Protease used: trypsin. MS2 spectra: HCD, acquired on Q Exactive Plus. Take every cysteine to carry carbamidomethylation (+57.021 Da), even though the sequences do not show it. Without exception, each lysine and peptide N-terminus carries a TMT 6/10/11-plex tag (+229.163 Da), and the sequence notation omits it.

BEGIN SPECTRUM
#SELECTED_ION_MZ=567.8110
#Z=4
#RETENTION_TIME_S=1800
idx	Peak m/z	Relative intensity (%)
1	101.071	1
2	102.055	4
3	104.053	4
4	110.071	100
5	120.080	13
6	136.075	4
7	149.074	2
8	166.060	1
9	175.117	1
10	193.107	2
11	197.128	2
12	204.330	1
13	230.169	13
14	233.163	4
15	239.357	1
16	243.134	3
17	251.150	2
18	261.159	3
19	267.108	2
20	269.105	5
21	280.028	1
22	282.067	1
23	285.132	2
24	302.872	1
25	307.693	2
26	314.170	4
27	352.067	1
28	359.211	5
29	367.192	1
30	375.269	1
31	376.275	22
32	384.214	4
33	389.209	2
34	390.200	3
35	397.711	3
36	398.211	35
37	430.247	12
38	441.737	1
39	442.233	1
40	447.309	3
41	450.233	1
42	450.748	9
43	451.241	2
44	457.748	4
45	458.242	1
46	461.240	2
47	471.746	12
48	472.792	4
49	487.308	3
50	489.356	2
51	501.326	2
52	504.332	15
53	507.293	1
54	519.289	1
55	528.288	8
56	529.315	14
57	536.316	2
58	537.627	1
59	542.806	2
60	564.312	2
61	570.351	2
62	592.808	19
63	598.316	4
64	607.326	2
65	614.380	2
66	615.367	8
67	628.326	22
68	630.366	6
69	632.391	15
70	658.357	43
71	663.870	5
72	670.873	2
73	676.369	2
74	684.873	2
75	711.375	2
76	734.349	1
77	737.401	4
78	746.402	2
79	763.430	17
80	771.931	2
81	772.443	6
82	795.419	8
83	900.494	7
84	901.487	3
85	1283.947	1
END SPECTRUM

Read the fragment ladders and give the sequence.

A precursor at m/z 567.8110 with charge 4+ means a neutral mass of 2267.215 Da.

y fragments, read from the C-terminus, starting with one water and one proton (19.018):
y1 376.275: +357.257 = K(+229.16)
y2 504.332: +128.057 = Q
y3 632.391: +128.059 = Q
y4 763.430: +131.039 = M
y5 900.494: +137.064 = H
Remaining mass between the last y ion and MH+: 1367.73 = a gap (residues unknown)

The b ions, taken from the N-terminus, build up from a proton (1.007):
b1 359.211: +358.204 = E with the terminal +229.16
b2 430.247: +71.036 = A
b3 529.315: +99.068 = V
b4 658.357: +129.042 = E
b5 795.419: +137.062 = H

Between the cleavages of b 795.419 and y 900.494, by the precursor mass: 573.32 = a gap (residues unknown)

These singly charged ions give only part of the sequence: EAVEH[573.32]HMQQK.

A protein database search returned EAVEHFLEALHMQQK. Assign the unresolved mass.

The gap of 573.32 is FLEAL, calculated 573.316.
The peptide's calculated mass is 2267.214 Da.

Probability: 0.99
What each peak is:
376.275 y1
504.332 y2
632.391 y3
763.430 y4
900.494 y5
450.748 y5^2
507.293 y6^2
542.806 y7^2
607.326 y8^2
663.870 y9^2
737.401 y10^2
537.627 y11^3
359.211 b1
430.247 b2
529.315 b3
658.357 b4
795.419 b5
398.211 b5^2
471.746 b6^2
528.288 b7^2
592.808 b8^2
628.326 b9^2
684.873 b10^2
487.308 y2-17
614.380 y3-18
615.367 y3-17
746.402 y4-17
442.233 y5-17^2
389.209 b5-18^2
501.326 a3
630.366 a4
233.163 int(FL-28)
243.134 int(LE)
251.150 int(LH)
261.159 int(FL)
267.108 int(EH)
269.105 int(HM)
285.132 int(HF)
314.170 int(LEA)
390.200 int(FLE)
461.240 int(FLEA)
101.071 imm Q
102.055 imm E
104.053 imm M
110.071 imm H
120.080 imm F
230.169 cleaved tag